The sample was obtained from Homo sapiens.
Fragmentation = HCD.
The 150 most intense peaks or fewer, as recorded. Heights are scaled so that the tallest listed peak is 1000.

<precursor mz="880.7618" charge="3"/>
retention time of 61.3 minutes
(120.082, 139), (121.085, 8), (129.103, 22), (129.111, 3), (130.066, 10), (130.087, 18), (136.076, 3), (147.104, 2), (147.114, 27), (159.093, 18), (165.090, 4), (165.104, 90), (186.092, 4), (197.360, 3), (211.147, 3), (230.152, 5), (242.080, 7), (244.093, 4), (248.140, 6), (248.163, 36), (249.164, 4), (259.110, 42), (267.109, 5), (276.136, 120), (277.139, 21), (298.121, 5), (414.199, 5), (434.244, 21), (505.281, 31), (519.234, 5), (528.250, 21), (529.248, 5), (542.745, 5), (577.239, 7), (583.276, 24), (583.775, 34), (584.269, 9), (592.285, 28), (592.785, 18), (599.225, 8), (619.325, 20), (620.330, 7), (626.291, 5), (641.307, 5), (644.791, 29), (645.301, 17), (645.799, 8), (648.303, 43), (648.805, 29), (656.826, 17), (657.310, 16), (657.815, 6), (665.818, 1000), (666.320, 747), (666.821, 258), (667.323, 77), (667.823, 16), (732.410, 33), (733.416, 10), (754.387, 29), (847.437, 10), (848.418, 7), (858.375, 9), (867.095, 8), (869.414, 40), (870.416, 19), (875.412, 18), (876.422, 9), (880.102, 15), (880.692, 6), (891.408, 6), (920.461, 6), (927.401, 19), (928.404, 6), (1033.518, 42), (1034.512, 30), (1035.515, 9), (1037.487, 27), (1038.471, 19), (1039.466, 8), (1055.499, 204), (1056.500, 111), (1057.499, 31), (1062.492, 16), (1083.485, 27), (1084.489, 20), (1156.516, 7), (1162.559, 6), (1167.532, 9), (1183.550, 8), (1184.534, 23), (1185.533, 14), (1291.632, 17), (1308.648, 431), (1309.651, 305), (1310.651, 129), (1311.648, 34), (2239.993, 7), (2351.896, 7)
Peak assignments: 147.114: y1; 248.163: y2; 434.244: y3; 505.281: y4; 619.325: y5; 732.410: y6; 847.437: y7; 1033.518: y8; 1308.648: y10; 129.103: y1-H2O; 130.087: y1-NH3; 230.152: y2-H2O; 1291.632: y10-NH3; 414.199: int(DLNA); 529.248: int(WDLN); 120.082: imm. F; 159.093: imm. W; 121.085: imm. F 13C; 249.164: y2 13C; 620.330: y5 13C; 733.416: y6 13C; 1309.651: y10 13C; 1310.651: y10 13C2; 1311.648: y10 13C3
Assignment: IVDPVEPHGEMKFQWDLNAWTK
Confidence: 90%
Modified residues: none
Calculated monoisotopic mass: 2639.2842 Da
Bond coverage: 9 of 21
Source protein: Transcription intermediary factor 1-beta (TRIM28, Q13263)
Protein's organism: Homo sapiens
Neutral mass: 2639.264 Da